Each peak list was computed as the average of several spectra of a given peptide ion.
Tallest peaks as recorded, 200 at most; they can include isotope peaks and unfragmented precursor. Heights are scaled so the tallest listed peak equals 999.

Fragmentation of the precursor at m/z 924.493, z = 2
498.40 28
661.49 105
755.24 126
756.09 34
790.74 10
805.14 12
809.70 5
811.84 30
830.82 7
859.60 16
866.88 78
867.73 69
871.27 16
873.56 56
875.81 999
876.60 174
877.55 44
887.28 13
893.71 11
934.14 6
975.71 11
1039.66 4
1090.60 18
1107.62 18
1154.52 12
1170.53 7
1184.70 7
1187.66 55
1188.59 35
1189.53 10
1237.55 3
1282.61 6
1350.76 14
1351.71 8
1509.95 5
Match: KLPNIKNS[Phospho]PDYPILR 90%
Modified residues: phosphorylation on S8
Elemental formula: C81H135N22O25P
Calculated mass: 1846.9706 Da
Bond coverage: 3 of 14
Stretches of unproven order: K1-S8, P9-D10, P12-R15
Peaks accounted for:
p-H3PO4^2: 875.81
y13-H3PO4^2 or y12^2: 755.24
y5: 661.49
y7: 873.56
b10: 1187.66
b8-H3PO4: 877.55
b10 M+1: 1188.59
y14-H3PO4^2: 811.84
y4: 498.40
y10-H3PO4: 1184.70

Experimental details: The analysed material came from Plasmodium falciparum. Fragmentation was done with CID. Fragments were measured at unit resolution, so match them within 0.5 m/z.